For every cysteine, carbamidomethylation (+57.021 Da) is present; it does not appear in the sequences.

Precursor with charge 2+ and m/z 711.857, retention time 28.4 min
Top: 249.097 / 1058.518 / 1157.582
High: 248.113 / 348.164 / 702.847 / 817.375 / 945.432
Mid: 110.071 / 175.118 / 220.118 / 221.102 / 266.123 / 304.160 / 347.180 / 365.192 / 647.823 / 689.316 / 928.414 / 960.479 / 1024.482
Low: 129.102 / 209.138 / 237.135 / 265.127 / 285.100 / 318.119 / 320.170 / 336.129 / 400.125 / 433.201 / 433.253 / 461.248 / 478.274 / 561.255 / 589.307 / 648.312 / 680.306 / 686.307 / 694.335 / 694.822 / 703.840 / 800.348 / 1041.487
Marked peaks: {"175.118": "y1", "304.160": "y2", "433.201": "y3", "561.255": "y4", "689.316": "y5", "817.375": "y6", "945.432": "y7", "1058.518": "y8", "1157.582": "y9", "647.823": "y10(2+)", "266.123": "b2", "365.192": "b3", "478.274": "b4", "800.348": "y6-17", "928.414": "y7-17", "1041.487": "y8-17", "248.113": "b2-18", "249.097": "b2-17", "347.180": "b3-18", "348.164": "b3-17", "461.248": "b4-17", "589.307": "b5-17", "702.847": "precursor-18(2+)", "209.138": "int(HV-28)", "237.135": "int(HV)", "110.071": "imm. H"}
What it could be:
  QHVLQQQQEER (0.99)
Bonds covered: 10 of 10
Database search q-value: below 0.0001
Protein match: Protein bassoon (Bsn, O88737)
Position in protein: 2432-2442
Taxon: Mus musculus
Observed mass: 1421.699 Da
Residues the ladder does not order: none

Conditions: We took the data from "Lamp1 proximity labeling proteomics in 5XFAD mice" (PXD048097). Source species: Mus musculus. The sample: treatment: proximity labeling with Lamp1 bait. Enzymatic digestion was performed using trypsin. Instrument: Q Exactive (fragmentation by HCD).